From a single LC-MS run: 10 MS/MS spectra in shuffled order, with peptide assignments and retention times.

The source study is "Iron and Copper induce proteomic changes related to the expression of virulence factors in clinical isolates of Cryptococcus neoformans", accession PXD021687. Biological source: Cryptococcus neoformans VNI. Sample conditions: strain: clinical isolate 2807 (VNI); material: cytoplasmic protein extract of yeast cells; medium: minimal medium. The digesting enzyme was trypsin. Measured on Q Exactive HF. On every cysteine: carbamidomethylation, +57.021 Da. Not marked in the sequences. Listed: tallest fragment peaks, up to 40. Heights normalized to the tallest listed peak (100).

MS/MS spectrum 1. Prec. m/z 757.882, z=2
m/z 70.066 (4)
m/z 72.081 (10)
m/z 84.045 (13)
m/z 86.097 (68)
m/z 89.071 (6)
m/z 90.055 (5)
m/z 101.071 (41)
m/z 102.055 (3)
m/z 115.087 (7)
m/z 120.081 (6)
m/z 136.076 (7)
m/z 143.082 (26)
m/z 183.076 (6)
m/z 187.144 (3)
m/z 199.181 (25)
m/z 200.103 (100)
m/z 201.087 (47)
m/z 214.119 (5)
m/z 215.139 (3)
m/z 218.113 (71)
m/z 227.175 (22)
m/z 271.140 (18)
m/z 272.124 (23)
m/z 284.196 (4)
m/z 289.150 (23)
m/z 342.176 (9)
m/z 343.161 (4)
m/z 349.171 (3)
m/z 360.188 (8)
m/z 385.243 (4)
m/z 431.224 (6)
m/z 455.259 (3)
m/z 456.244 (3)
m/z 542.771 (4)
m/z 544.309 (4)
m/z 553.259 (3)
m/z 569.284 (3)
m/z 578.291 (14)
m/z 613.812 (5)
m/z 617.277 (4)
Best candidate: LLGTYMYELAAAQA
Confidence in the match: 99%
Interpreted peaks:
m/z 70.066 (4) <unknown>
m/z 72.081 (10) <unknown>
m/z 84.045 (13) <immonium E-H2O>
m/z 86.097 (68) <immonium L/I>
m/z 89.071 (6) <unknown>
m/z 90.055 (5) <y1>
m/z 101.071 (41) <immonium Q>
m/z 102.055 (3) <immonium E>
m/z 115.087 (7) <int(AA-CO)>
m/z 120.081 (6) <unknown>
m/z 136.076 (7) <immonium Y>
m/z 143.082 (26) <int(AA)>
m/z 183.076 (6) <unknown>
m/z 187.144 (3) <unknown>
m/z 199.181 (25) <a2>
m/z 200.103 (100) <y2-H2O>
m/z 201.087 (47) <y2-NH3>
m/z 214.119 (5) <int(AAA)>
m/z 215.139 (3) <unknown>
m/z 218.113 (71) <y2>
m/z 227.175 (22) <b2>
m/z 271.140 (18) <y3-H2O>
m/z 272.124 (23) <y3-NH3>
m/z 284.196 (4) <b3>
m/z 289.150 (23) <y3>
m/z 342.176 (9) <y4-H2O>
m/z 343.161 (4) <y4-NH3>
m/z 349.171 (3) <unknown>
m/z 360.188 (8) <y4>
m/z 385.243 (4) <b4>
m/z 431.224 (6) <y5>
m/z 455.259 (3) <unknown>
m/z 456.244 (3) <unknown>
m/z 542.771 (4) <unknown>
m/z 544.309 (4) <y6>
m/z 553.259 (3) <unknown>
m/z 569.284 (3) <unknown>
m/z 578.291 (14) <unknown>
m/z 613.812 (5) <unknown>
m/z 617.277 (4) <unknown>
RT (min): 132.7

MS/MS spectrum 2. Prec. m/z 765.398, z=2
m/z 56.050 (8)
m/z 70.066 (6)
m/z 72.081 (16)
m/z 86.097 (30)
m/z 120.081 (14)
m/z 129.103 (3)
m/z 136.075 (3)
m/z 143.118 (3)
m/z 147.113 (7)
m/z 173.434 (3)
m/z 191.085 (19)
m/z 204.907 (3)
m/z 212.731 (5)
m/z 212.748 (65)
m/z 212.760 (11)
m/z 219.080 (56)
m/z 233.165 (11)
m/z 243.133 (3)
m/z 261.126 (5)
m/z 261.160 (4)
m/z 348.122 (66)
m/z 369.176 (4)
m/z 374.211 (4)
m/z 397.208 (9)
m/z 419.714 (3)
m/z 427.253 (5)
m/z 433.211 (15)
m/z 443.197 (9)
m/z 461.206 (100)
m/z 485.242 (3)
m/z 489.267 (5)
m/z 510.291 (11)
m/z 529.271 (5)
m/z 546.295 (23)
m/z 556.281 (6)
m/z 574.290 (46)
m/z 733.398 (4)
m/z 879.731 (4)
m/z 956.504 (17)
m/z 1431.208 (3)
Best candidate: M(+15.99)AELIPQEIENVK
Confidence in the match: 99%
Interpreted peaks:
m/z 56.050 (8) <unknown>
m/z 70.066 (6) <immonium P>
m/z 72.081 (16) <immonium V>
m/z 86.097 (30) <immonium L/I>
m/z 120.081 (14) <unknown>
m/z 129.103 (3) <y1-H2O>
m/z 136.075 (3) <unknown>
m/z 143.118 (3) <unknown>
m/z 147.113 (7) <y1>
m/z 173.434 (3) <unknown>
m/z 191.085 (19) <a2>
m/z 204.907 (3) <unknown>
m/z 212.731 (5) <unknown>
m/z 212.748 (65) <unknown>
m/z 212.760 (11) <unknown>
m/z 219.080 (56) <b2>
m/z 233.165 (11) <unknown>
m/z 243.133 (3) <int(EL)>
m/z 261.126 (5) <unknown>
m/z 261.160 (4) <unknown>
m/z 348.122 (66) <b3>
m/z 369.176 (4) <unknown>
m/z 374.211 (4) <unknown>
m/z 397.208 (9) <b4-CH4SO>
m/z 419.714 (3) <unknown>
m/z 427.253 (5) <int(AELI)>
m/z 433.211 (15) <a4>
m/z 443.197 (9) <b4-H2O>
m/z 461.206 (100) <b4>
m/z 485.242 (3) <unknown>
m/z 489.267 (5) <y4>
m/z 510.291 (11) <b5-CH4SO>
m/z 529.271 (5) <unknown>
m/z 546.295 (23) <a5>
m/z 556.281 (6) <b5-H2O>
m/z 574.290 (46) <b5>
m/z 733.398 (4) <parent-CH4SO++>
m/z 879.731 (4) <unknown>
m/z 956.504 (17) <y8>
m/z 1431.208 (3) <unknown>
RT (min): 80.7

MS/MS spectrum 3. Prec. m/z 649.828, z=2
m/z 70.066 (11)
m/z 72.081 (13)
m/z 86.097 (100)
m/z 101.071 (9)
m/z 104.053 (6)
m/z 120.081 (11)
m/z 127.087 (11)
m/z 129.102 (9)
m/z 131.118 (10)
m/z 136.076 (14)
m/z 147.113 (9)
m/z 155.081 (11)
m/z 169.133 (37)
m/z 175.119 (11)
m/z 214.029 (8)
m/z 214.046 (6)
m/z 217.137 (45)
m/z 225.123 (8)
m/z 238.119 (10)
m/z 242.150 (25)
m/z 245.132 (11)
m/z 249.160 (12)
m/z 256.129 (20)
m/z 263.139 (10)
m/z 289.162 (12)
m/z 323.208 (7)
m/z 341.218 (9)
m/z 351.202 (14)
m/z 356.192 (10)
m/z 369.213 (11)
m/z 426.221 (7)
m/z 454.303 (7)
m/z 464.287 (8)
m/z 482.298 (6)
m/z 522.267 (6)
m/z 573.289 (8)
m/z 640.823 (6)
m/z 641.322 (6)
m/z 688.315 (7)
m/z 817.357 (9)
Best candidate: GPTLLEDFHNR
Confidence in the match: 99%
Interpreted peaks:
m/z 70.066 (11) <immonium P>
m/z 72.081 (13) <unknown>
m/z 86.097 (100) <immonium L/I>
m/z 101.071 (9) <unknown>
m/z 104.053 (6) <unknown>
m/z 120.081 (11) <immonium F>
m/z 127.087 (11) <a2>
m/z 129.102 (9) <unknown>
m/z 131.118 (10) <unknown>
m/z 136.076 (14) <unknown>
m/z 147.113 (9) <unknown>
m/z 155.081 (11) <b2>
m/z 169.133 (37) <unknown>
m/z 175.119 (11) <y1>
m/z 214.029 (8) <unknown>
m/z 214.046 (6) <unknown>
m/z 217.137 (45) <unknown>
m/z 225.123 (8) <unknown>
m/z 238.119 (10) <b3-H2O>
m/z 242.150 (25) <unknown>
m/z 245.132 (11) <unknown>
m/z 249.160 (12) <unknown>
m/z 256.129 (20) <b3>
m/z 263.139 (10) <unknown>
m/z 289.162 (12) <y2>
m/z 323.208 (7) <unknown>
m/z 341.218 (9) <a4>
m/z 351.202 (14) <b4-H2O>
m/z 356.192 (10) <unknown>
m/z 369.213 (11) <b4>
m/z 426.221 (7) <y3>
m/z 454.303 (7) <a5>
m/z 464.287 (8) <b5-H2O>
m/z 482.298 (6) <b5>
m/z 522.267 (6) <y8++>
m/z 573.289 (8) <y4>
m/z 640.823 (6) <parent-H2O++>
m/z 641.322 (6) <parent-H2O++ iso1>
m/z 688.315 (7) <y5>
m/z 817.357 (9) <y6>
RT (min): 59.8

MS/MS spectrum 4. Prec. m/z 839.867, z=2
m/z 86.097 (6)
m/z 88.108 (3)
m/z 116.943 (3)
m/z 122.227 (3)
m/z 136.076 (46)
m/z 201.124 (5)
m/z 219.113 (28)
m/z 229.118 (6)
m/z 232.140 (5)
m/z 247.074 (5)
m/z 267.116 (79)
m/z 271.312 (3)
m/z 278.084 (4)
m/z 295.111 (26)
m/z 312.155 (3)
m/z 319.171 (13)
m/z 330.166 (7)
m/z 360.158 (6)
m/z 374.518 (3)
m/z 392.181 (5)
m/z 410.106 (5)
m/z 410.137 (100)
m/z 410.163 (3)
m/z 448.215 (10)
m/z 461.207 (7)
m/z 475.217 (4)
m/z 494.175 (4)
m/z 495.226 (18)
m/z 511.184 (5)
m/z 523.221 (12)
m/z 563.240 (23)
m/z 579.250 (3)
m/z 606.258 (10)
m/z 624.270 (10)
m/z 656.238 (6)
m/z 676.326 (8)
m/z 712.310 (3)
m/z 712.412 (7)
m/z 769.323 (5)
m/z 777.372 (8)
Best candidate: YMDLTYDTIDESGR
Confidence in the match: 99%
Interpreted peaks:
m/z 86.097 (6) <immonium L/I>
m/z 88.108 (3) <unknown>
m/z 116.943 (3) <unknown>
m/z 122.227 (3) <unknown>
m/z 136.076 (46) <immonium Y>
m/z 201.124 (5) <int(DL-CO)>
m/z 219.113 (28) <unknown>
m/z 229.118 (6) <int(DL)>
m/z 232.140 (5) <y2>
m/z 247.074 (5) <int(MD)>
m/z 267.116 (79) <a2>
m/z 271.312 (3) <unknown>
m/z 278.084 (4) <unknown>
m/z 295.111 (26) <b2>
m/z 312.155 (3) <int(DLT-H2O)>
m/z 319.171 (13) <y3>
m/z 330.166 (7) <int(DLT)>
m/z 360.158 (6) <int(MDL)>
m/z 374.518 (3) <unknown>
m/z 392.181 (5) <unknown>
m/z 410.106 (5) <unknown>
m/z 410.137 (100) <b3>
m/z 410.163 (3) <unknown>
m/z 448.215 (10) <y4>
m/z 461.207 (7) <int(MDLT)>
m/z 475.217 (4) <unknown>
m/z 494.175 (4) <unknown>
m/z 495.226 (18) <a4>
m/z 511.184 (5) <unknown>
m/z 523.221 (12) <b4>
m/z 563.240 (23) <y5>
m/z 579.250 (3) <unknown>
m/z 606.258 (10) <b5-H2O>
m/z 624.270 (10) <b5>
m/z 656.238 (6) <unknown>
m/z 676.326 (8) <y6>
m/z 712.310 (3) <unknown>
m/z 712.412 (7) <unknown>
m/z 769.323 (5) <b6-H2O>
m/z 777.372 (8) <y7>
RT (min): 85.3

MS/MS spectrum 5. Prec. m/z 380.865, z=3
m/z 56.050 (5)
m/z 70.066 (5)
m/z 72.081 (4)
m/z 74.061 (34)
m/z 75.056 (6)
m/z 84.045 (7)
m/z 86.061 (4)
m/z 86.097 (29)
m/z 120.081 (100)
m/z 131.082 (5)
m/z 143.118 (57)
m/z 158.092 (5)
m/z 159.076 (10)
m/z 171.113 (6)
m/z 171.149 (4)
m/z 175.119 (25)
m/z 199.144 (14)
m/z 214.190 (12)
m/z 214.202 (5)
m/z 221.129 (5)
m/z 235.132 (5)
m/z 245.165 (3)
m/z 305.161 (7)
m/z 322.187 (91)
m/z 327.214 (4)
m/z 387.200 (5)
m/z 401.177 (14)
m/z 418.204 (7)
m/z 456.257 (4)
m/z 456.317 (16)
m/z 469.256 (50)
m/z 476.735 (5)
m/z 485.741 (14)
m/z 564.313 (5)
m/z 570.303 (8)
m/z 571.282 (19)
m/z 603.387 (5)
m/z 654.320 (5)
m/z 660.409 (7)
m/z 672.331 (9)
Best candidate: GIREDTFFR
Confidence in the match: 99%
Interpreted peaks:
m/z 56.050 (5) <unknown>
m/z 70.066 (5) <unknown>
m/z 72.081 (4) <unknown>
m/z 74.061 (34) <immonium T>
m/z 75.056 (6) <unknown>
m/z 84.045 (7) <immonium E-H2O>
m/z 86.061 (4) <unknown>
m/z 86.097 (29) <immonium L/I>
m/z 120.081 (100) <immonium F>
m/z 131.082 (5) <unknown>
m/z 143.118 (57) <a2>
m/z 158.092 (5) <y1-NH3>
m/z 159.076 (10) <unknown>
m/z 171.113 (6) <b2>
m/z 171.149 (4) <unknown>
m/z 175.119 (25) <y1>
m/z 199.144 (14) <unknown>
m/z 214.190 (12) <unknown>
m/z 214.202 (5) <unknown>
m/z 221.129 (5) <unknown>
m/z 235.132 (5) <y3++>
m/z 245.165 (3) <unknown>
m/z 305.161 (7) <y2-NH3>
m/z 322.187 (91) <y2>
m/z 327.214 (4) <b3>
m/z 387.200 (5) <unknown>
m/z 401.177 (14) <int(RED)>
m/z 418.204 (7) <unknown>
m/z 456.257 (4) <b4>
m/z 456.317 (16) <unknown>
m/z 469.256 (50) <y3>
m/z 476.735 (5) <y7-H2O++>
m/z 485.741 (14) <y7++>
m/z 564.313 (5) <unknown>
m/z 570.303 (8) <y4>
m/z 571.282 (19) <b5>
m/z 603.387 (5) <unknown>
m/z 654.320 (5) <b6-H2O>
m/z 660.409 (7) <unknown>
m/z 672.331 (9) <b6>
RT (min): 55.0

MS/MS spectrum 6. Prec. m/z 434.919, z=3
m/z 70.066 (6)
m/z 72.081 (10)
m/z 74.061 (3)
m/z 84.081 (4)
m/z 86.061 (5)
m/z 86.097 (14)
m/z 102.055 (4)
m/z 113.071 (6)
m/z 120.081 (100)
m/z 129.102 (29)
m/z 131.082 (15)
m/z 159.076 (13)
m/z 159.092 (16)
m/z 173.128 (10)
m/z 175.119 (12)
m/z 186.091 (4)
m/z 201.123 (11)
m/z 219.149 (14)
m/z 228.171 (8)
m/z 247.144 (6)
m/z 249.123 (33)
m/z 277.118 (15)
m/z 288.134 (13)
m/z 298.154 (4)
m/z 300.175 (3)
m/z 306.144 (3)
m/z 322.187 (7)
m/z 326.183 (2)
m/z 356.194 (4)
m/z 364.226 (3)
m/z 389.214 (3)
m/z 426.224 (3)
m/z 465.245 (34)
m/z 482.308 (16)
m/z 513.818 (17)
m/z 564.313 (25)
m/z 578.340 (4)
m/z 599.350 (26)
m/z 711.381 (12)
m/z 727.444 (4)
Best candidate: FESIVKPLVDR
Confidence in the match: 99%
Interpreted peaks:
m/z 70.066 (6) <immonium P>
m/z 72.081 (10) <immonium V>
m/z 74.061 (3) <unknown>
m/z 84.081 (4) <immonium K-NH3>
m/z 86.061 (5) <unknown>
m/z 86.097 (14) <immonium L/I>
m/z 102.055 (4) <immonium E>
m/z 113.071 (6) <unknown>
m/z 120.081 (100) <immonium F>
m/z 129.102 (29) <unknown>
m/z 131.082 (15) <unknown>
m/z 159.076 (13) <unknown>
m/z 159.092 (16) <unknown>
m/z 173.128 (10) <int(SI-CO)>
m/z 175.119 (12) <y1>
m/z 186.091 (4) <unknown>
m/z 201.123 (11) <int(SI)>
m/z 219.149 (14) <unknown>
m/z 228.171 (8) <int(VK)>
m/z 247.144 (6) <unknown>
m/z 249.123 (33) <a2>
m/z 277.118 (15) <b2>
m/z 288.134 (13) <unknown>
m/z 298.154 (4) <unknown>
m/z 300.175 (3) <y5++>
m/z 306.144 (3) <unknown>
m/z 322.187 (7) <unknown>
m/z 326.183 (2) <unknown>
m/z 356.194 (4) <unknown>
m/z 364.226 (3) <y6++>
m/z 389.214 (3) <y3>
m/z 426.224 (3) <unknown>
m/z 465.245 (34) <unknown>
m/z 482.308 (16) <unknown>
m/z 513.818 (17) <y9++>
m/z 564.313 (25) <unknown>
m/z 578.340 (4) <y10++>
m/z 599.350 (26) <y5>
m/z 711.381 (12) <unknown>
m/z 727.444 (4) <y6>
RT (min): 65.8

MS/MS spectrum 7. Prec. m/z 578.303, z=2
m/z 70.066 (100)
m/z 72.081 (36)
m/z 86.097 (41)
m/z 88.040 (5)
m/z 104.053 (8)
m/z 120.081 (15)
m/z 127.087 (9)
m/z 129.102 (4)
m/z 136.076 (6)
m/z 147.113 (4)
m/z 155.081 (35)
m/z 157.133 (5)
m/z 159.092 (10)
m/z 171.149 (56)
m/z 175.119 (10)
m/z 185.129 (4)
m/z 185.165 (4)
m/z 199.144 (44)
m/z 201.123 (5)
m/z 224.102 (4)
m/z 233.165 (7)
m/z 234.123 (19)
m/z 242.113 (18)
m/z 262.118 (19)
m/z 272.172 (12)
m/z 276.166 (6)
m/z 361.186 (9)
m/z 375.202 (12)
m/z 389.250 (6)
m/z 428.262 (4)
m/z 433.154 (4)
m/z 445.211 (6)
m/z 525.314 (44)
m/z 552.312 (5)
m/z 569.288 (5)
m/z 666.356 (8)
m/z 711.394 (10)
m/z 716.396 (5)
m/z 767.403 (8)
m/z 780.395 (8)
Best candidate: VVMDWPGVPR
Confidence in the match: 99%
Interpreted peaks:
m/z 70.066 (100) <immonium P>
m/z 72.081 (36) <immonium V>
m/z 86.097 (41) <unknown>
m/z 88.040 (5) <immonium D>
m/z 104.053 (8) <immonium M>
m/z 120.081 (15) <unknown>
m/z 127.087 (9) <int(PG-CO)>
m/z 129.102 (4) <unknown>
m/z 136.076 (6) <unknown>
m/z 147.113 (4) <unknown>
m/z 155.081 (35) <int(PG)>
m/z 157.133 (5) <unknown>
m/z 159.092 (10) <immonium W>
m/z 171.149 (56) <a2>
m/z 175.119 (10) <y1>
m/z 185.129 (4) <unknown>
m/z 185.165 (4) <unknown>
m/z 199.144 (44) <b2>
m/z 201.123 (5) <unknown>
m/z 224.102 (4) <unknown>
m/z 233.165 (7) <unknown>
m/z 234.123 (19) <unknown>
m/z 242.113 (18) <unknown>
m/z 262.118 (19) <unknown>
m/z 272.172 (12) <y2>
m/z 276.166 (6) <unknown>
m/z 361.186 (9) <unknown>
m/z 375.202 (12) <unknown>
m/z 389.250 (6) <unknown>
m/z 428.262 (4) <y4>
m/z 433.154 (4) <int(MDW)>
m/z 445.211 (6) <b4>
m/z 525.314 (44) <y5>
m/z 552.312 (5) <unknown>
m/z 569.288 (5) <unknown>
m/z 666.356 (8) <unknown>
m/z 711.394 (10) <y6>
m/z 716.396 (5) <unknown>
m/z 767.403 (8) <unknown>
m/z 780.395 (8) <unknown>
RT (min): 87.5

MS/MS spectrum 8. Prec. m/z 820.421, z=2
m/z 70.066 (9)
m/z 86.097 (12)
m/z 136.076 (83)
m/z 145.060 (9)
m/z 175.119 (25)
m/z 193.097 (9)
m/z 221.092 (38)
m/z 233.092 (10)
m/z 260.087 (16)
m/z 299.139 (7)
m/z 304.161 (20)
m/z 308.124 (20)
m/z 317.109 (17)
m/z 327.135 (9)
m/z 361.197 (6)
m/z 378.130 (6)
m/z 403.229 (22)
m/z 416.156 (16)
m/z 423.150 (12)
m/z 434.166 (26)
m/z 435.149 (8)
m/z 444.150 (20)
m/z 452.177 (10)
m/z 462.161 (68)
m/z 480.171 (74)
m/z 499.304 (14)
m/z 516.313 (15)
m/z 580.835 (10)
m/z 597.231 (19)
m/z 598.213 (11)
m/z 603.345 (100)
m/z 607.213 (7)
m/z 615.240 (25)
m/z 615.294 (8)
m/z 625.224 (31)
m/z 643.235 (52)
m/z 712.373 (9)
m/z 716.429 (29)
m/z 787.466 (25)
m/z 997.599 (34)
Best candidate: YGSGDYPLAISLVER
Confidence in the match: 99%
Interpreted peaks:
m/z 70.066 (9) <immonium P>
m/z 86.097 (12) <immonium L/I>
m/z 136.076 (83) <immonium Y>
m/z 145.060 (9) <int(GS)>
m/z 175.119 (25) <y1>
m/z 193.097 (9) <a2>
m/z 221.092 (38) <b2>
m/z 233.092 (10) <unknown>
m/z 260.087 (16) <int(SGD)>
m/z 299.139 (7) <unknown>
m/z 304.161 (20) <y2>
m/z 308.124 (20) <b3>
m/z 317.109 (17) <int(GSGD)>
m/z 327.135 (9) <unknown>
m/z 361.197 (6) <unknown>
m/z 378.130 (6) <unknown>
m/z 403.229 (22) <y3>
m/z 416.156 (16) <unknown>
m/z 423.150 (12) <int(SGDY)>
m/z 434.166 (26) <unknown>
m/z 435.149 (8) <unknown>
m/z 444.150 (20) <unknown>
m/z 452.177 (10) <a5>
m/z 462.161 (68) <b5-H2O>
m/z 480.171 (74) <b5>
m/z 499.304 (14) <y9++>
m/z 516.313 (15) <y4>
m/z 580.835 (10) <y10++>
m/z 597.231 (19) <unknown>
m/z 598.213 (11) <unknown>
m/z 603.345 (100) <y5>
m/z 607.213 (7) <unknown>
m/z 615.240 (25) <a6>
m/z 615.294 (8) <unknown>
m/z 625.224 (31) <b6-H2O>
m/z 643.235 (52) <b6>
m/z 712.373 (9) <unknown>
m/z 716.429 (29) <y6>
m/z 787.466 (25) <y7>
m/z 997.599 (34) <y9>
RT (min): 105.5

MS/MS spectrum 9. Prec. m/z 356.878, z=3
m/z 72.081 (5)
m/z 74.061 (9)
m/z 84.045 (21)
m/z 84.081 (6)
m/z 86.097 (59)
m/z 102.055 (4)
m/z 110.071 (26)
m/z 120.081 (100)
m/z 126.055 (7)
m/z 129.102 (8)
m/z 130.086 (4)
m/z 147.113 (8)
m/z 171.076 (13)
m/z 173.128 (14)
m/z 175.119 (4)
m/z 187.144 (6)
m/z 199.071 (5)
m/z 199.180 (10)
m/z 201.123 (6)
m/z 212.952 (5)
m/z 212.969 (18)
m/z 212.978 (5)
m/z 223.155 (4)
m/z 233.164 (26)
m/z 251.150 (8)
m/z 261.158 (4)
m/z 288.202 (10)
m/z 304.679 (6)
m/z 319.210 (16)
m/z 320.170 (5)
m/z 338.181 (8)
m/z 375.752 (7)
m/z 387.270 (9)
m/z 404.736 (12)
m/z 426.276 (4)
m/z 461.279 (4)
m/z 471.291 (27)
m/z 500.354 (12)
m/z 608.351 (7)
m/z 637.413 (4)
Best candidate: FLSLHPNLK
Confidence in the match: 98%
Interpreted peaks:
m/z 72.081 (5) <unknown>
m/z 74.061 (9) <y1++>
m/z 84.045 (21) <unknown>
m/z 84.081 (6) <immonium K-NH3>
m/z 86.097 (59) <immonium L/I>
m/z 102.055 (4) <unknown>
m/z 110.071 (26) <immonium H>
m/z 120.081 (100) <immonium F>
m/z 126.055 (7) <unknown>
m/z 129.102 (8) <y1-H2O>
m/z 130.086 (4) <y1-NH3>
m/z 147.113 (8) <y1>
m/z 171.076 (13) <unknown>
m/z 173.128 (14) <int(LS-CO)>
m/z 175.119 (4) <unknown>
m/z 187.144 (6) <unknown>
m/z 199.071 (5) <unknown>
m/z 199.180 (10) <unknown>
m/z 201.123 (6) <int(LS)>
m/z 212.952 (5) <unknown>
m/z 212.969 (18) <unknown>
m/z 212.978 (5) <unknown>
m/z 223.155 (4) <int(LH-CO)>
m/z 233.164 (26) <a2>
m/z 251.150 (8) <int(LH)>
m/z 261.158 (4) <b2>
m/z 288.202 (10) <unknown>
m/z 304.679 (6) <y5++>
m/z 319.210 (16) <unknown>
m/z 320.170 (5) <int(SLH-H2O)>
m/z 338.181 (8) <int(SLH)>
m/z 375.752 (7) <unknown>
m/z 387.270 (9) <unknown>
m/z 404.736 (12) <y7++>
m/z 426.276 (4) <unknown>
m/z 461.279 (4) <b4>
m/z 471.291 (27) <y4>
m/z 500.354 (12) <unknown>
m/z 608.351 (7) <y5>
m/z 637.413 (4) <unknown>
RT (min): 57.5

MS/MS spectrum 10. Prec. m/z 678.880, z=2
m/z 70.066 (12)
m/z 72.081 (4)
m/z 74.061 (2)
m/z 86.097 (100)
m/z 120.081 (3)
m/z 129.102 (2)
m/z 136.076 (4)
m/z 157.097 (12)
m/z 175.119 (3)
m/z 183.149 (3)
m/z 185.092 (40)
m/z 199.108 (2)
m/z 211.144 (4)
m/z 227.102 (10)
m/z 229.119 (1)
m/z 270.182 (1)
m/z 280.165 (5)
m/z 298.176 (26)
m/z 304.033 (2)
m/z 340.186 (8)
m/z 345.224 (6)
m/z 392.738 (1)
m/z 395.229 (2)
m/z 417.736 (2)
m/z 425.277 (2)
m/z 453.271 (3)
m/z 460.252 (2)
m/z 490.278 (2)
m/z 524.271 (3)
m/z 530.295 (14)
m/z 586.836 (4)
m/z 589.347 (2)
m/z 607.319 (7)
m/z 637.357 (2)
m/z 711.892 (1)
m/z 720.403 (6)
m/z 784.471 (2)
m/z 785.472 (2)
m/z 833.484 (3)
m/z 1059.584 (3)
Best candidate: SPLPEILFDVAR
Confidence in the match: 99%
Interpreted peaks:
m/z 70.066 (12) <immonium P>
m/z 72.081 (4) <immonium V>
m/z 74.061 (2) <unknown>
m/z 86.097 (100) <immonium L/I>
m/z 120.081 (3) <immonium F>
m/z 129.102 (2) <unknown>
m/z 136.076 (4) <unknown>
m/z 157.097 (12) <a2>
m/z 175.119 (3) <y1>
m/z 183.149 (3) <int(PL-CO)>
m/z 185.092 (40) <b2>
m/z 199.108 (2) <int(PE-CO)>
m/z 211.144 (4) <int(PL)>
m/z 227.102 (10) <int(PE)>
m/z 229.119 (1) <unknown>
m/z 270.182 (1) <a3>
m/z 280.165 (5) <b3-H2O>
m/z 298.176 (26) <b3>
m/z 304.033 (2) <unknown>
m/z 340.186 (8) <int(LPE)>
m/z 345.224 (6) <y3>
m/z 392.738 (1) <unknown>
m/z 395.229 (2) <b4>
m/z 417.736 (2) <unknown>
m/z 425.277 (2) <unknown>
m/z 453.271 (3) <int(LPEI)>
m/z 460.252 (2) <y4>
m/z 490.278 (2) <unknown>
m/z 524.271 (3) <b5>
m/z 530.295 (14) <y9++>
m/z 586.836 (4) <y10++>
m/z 589.347 (2) <unknown>
m/z 607.319 (7) <y5>
m/z 637.357 (2) <b6>
m/z 711.892 (1) <unknown>
m/z 720.403 (6) <y6>
m/z 784.471 (2) <unknown>
m/z 785.472 (2) <unknown>
m/z 833.484 (3) <y7>
m/z 1059.584 (3) <y9>
RT (min): 122.9